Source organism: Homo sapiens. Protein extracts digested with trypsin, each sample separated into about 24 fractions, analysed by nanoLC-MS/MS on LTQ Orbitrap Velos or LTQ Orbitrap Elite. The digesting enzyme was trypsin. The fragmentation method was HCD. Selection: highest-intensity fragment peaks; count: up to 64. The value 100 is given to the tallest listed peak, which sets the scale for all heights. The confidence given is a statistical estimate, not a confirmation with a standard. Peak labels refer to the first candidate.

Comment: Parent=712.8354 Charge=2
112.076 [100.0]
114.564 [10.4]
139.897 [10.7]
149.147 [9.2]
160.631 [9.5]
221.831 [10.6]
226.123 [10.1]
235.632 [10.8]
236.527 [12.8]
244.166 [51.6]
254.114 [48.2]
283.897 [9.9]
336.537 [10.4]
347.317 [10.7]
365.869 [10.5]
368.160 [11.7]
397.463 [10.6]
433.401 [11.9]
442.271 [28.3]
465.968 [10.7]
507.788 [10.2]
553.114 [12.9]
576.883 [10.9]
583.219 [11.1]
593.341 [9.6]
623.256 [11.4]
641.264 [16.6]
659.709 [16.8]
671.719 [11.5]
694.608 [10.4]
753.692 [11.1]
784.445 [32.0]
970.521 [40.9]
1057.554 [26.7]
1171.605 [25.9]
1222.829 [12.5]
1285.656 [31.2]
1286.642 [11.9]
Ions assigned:
244.17,y2 +PK
442.27,y4 +PT
254.11,b2 +[Acetyl]-PN
368.16,b3 +N
641.26,b6 +SGE
623.26,b6-H2O
112.08,a1
226.12,a2
Matches:
1. [Acetyl]-PNNSGEAPSSPTPK	0.90
Modifications: acetylation on the N-terminus | Molecular formula: C59H93N17O24 | Calculated monoisotopic mass: 1423.6579 Da | Precursor error: -1.2 ppm | Backbone bonds with an ion: 5 of 13 | Source protein: DNA ligase 3 (LIG3, P49916) | Taxon: Homo sapiens | Order not shown by the fragments: P1-N2, S4-E6, A7-S10, P11-T12, P13-K14